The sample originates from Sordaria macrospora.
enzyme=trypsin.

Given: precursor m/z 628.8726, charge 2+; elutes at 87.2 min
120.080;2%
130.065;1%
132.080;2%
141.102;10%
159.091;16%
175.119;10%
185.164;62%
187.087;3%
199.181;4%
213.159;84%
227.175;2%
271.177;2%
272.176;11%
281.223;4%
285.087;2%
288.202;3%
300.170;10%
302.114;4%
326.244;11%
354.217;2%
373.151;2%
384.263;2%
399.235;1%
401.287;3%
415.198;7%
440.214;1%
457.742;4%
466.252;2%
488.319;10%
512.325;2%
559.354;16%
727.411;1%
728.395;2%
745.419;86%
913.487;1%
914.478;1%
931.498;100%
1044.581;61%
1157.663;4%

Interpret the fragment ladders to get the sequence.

The uncharged mass of the precursor at m/z 628.8726 (2+) is 1255.731 Da.

y fragments, read from the C-terminus, starting with one water and one proton (19.018):
y1 175.119: +156.101 = R
y2 288.202: +113.083 = L/I
y3 401.287: +113.085 = L/I
y4 488.319: +87.032 = S
y5 559.354: +71.035 = A
y? 745.419: +186.065 = perhaps W, or A + D, or E + G (order unknown)
y? 931.498: +186.079 = W
y? 1044.581: +113.083 = L/I
y? 1157.663: +113.082 = L/I
Last y -> MH+ (whole peptide): 99.07 = V

Here is the b series, read from the N-terminus and starting from a proton (1.007):
b2 213.159: +212.152 = perhaps L/I + V (order unknown)
b3 326.244: +113.085 = L/I
b4 512.325: +186.081 = W

What the steps support is VLLW{186.065}ASLLR; they leave the rest open. Any L could be I.

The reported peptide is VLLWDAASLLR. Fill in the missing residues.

DA weighs 186.064, for the gap of 186.065.
Its calculated mass is 1255.729 Da, and the precursor gives 1255.731.

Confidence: confident
Ions assigned:
imm. W: 159.091
y1: 175.119
a2: 185.164
int. LL-CO: 199.181
b2: 213.159
int. LL: 227.175
y2-NH3: 271.177
int. LW-CO: 272.176
y2: 288.202
int. LW: 300.170
int. WD: 302.114
b3: 326.244
int. WDA: 373.151
y3-NH3: 384.263
y3: 401.287
int. LWD: 415.198
y8-NH3++: 457.742
y8++: 466.252
y4: 488.319
b4: 512.325
y5: 559.354
y7-H2O: 727.411
y7-NH3: 728.395
y7: 745.419
y8-H2O: 913.487
y8-NH3: 914.478
y8: 931.498
y9: 1044.581
y10: 1157.663